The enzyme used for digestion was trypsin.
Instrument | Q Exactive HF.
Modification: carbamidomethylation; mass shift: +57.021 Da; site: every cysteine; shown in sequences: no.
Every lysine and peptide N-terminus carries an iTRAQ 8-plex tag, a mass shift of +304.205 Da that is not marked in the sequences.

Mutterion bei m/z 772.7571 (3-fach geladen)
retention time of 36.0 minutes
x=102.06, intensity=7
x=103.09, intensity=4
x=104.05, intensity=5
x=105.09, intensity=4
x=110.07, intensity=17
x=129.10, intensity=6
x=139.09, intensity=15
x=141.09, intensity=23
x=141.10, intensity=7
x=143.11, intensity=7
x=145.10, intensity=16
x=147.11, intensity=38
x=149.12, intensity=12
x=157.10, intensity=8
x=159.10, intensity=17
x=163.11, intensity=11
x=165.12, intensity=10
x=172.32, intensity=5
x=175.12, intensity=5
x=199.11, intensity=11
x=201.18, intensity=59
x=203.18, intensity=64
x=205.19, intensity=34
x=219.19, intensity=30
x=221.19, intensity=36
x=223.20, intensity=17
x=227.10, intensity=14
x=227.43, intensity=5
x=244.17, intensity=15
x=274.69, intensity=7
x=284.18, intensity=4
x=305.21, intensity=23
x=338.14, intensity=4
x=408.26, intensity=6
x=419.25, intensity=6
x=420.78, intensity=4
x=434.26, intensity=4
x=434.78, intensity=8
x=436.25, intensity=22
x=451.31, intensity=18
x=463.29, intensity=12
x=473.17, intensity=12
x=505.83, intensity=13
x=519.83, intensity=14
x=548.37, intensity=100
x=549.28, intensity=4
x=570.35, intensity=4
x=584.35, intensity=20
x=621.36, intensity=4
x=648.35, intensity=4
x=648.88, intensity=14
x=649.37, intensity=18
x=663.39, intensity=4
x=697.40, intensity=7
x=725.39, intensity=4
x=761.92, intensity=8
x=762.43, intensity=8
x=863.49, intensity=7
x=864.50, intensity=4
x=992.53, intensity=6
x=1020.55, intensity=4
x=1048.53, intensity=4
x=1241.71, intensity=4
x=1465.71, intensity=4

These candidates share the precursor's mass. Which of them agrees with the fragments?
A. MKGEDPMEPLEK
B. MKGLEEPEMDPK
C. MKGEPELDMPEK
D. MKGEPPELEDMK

It's B: MKGLEEPEMDPK.

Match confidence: 0.99
Ions assigned: imm E 102.06 | imm M 104.05 | y2^2 274.69 | tag ion 305.21 | a1 408.26 | b2^2 434.78 | b1 436.25 | y1 451.31 | b3^2 463.29 | PEMD internal 473.17 | b4^2 519.83 | y2 548.37 | b5^2 584.35 | b6^2 648.88 | y3 663.39 | b7^2 697.40 | b8^2 761.92 | b8^2 M+1 762.43